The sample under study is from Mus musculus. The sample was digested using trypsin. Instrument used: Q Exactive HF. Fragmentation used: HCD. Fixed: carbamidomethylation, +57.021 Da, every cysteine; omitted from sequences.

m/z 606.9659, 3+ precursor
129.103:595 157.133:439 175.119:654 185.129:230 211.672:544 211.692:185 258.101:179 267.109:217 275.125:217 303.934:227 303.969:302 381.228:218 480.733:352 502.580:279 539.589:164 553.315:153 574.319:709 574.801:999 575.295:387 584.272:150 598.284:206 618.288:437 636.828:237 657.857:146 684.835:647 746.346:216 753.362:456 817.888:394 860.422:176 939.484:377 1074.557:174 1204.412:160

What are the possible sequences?
ALEHHRSEIQAEQDR - 0.99

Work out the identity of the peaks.
175.12 [y1 +R] | 618.29 [y5] | 746.35 [y6 +Q] | 684.84 [y11++] | 753.36 [y12++ +H] | 502.58 [y12+++] | 817.89 [y13++ +E] | 185.13 [b2 +AL] | 480.73 [b8++] | 636.83 [b11++ +IQA] | 157.13 [a2]